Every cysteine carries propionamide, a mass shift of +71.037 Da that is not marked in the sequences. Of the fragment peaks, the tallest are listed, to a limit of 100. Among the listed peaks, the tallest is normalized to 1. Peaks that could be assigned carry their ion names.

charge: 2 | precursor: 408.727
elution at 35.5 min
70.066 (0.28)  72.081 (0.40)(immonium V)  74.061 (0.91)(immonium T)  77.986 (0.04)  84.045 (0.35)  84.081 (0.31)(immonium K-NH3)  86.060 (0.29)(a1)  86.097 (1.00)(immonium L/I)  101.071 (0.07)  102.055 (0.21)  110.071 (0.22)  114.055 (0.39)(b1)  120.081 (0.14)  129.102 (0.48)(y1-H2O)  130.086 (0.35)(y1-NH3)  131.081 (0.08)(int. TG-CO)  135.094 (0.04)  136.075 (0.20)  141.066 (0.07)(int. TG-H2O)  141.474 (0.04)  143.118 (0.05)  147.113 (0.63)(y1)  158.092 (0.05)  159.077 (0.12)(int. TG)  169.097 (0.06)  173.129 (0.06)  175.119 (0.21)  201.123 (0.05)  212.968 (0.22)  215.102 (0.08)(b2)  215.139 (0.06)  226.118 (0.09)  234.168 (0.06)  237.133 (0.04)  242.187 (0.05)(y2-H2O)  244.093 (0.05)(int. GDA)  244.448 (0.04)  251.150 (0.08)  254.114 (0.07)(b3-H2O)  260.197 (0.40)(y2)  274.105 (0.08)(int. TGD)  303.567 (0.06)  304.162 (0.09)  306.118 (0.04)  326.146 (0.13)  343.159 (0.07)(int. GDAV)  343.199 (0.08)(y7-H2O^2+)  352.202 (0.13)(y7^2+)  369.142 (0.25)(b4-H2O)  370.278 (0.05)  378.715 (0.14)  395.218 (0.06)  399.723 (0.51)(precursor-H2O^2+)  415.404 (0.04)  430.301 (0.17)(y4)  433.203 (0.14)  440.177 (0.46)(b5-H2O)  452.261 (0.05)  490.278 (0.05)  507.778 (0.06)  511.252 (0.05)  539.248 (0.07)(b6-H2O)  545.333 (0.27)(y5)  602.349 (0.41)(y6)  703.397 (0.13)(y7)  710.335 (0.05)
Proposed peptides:
  (+42.01)-ATGDAVLK - 99%
Chemical formula: C35H61N9O13; Calculated mass: 815.4389 Da; Backbone bonds with an ion: 6 of 7; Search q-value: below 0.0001; Protein's organism: Bos taurus; Residues the ladder does not order: A5-V6

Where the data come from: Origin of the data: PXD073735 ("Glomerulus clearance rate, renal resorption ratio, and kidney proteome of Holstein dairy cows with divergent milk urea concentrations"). Species sampled: Bos taurus. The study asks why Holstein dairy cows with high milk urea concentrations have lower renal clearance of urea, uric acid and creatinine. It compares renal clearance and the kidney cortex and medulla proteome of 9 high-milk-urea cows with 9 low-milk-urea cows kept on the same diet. Conditions of this sample: strain: German Holstein; material: kidney cortex and medulla; medium: total mixed ration, 15% crude protein. Enzyme used for proteolysis: trypsin. The instrument was Q Exactive HF.